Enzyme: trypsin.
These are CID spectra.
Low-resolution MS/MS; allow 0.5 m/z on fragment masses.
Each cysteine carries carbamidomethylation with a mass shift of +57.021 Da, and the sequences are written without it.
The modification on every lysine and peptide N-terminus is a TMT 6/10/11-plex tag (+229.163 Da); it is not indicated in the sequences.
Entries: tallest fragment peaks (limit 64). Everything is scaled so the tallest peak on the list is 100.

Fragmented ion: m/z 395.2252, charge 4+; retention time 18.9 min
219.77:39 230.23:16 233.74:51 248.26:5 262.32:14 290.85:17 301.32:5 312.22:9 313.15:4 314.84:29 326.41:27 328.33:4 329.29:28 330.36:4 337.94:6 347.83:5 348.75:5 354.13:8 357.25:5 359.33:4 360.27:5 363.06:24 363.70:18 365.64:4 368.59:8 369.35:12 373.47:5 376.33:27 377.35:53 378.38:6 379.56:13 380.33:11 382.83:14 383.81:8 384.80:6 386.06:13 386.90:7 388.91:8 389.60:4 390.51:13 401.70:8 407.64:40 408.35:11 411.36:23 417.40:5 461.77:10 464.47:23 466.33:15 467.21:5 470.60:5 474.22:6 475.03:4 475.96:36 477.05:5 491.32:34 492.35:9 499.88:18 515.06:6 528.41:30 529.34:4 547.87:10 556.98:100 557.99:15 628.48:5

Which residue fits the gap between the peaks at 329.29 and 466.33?
The difference is 137.04, which corresponds to histidine (H), residue mass 137.06.

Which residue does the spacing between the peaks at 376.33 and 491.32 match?
Observed 114.99, residue mass 115.03, matched to aspartate (D).

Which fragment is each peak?
233.74 -> b2²⁺; 262.32 -> b3²⁺; 290.85 -> b4²⁺; 301.32 -> a1; 314.84 -> y3²⁺; 326.41 -> b5²⁺; 329.29 -> b1; 376.33 -> y1; 382.83 -> b6²⁺; 407.64 -> y5²⁺; 411.36 -> b7²⁺; 464.47 -> y6²⁺; 466.33 -> b2; 467.21 -> b2 13C; 475.96 -> b8²⁺; 491.32 -> y2; 492.35 -> y2 13C; 499.88 -> y7²⁺; 528.41 -> y8²⁺; 556.98 -> y9²⁺; 628.48 -> y3

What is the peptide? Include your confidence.
1. VHGGALGEHDK	confident, 99%

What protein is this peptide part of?
SH3KBP1-binding protein 1 (SHKBP1, Q8TBC3), residues 247 to 257.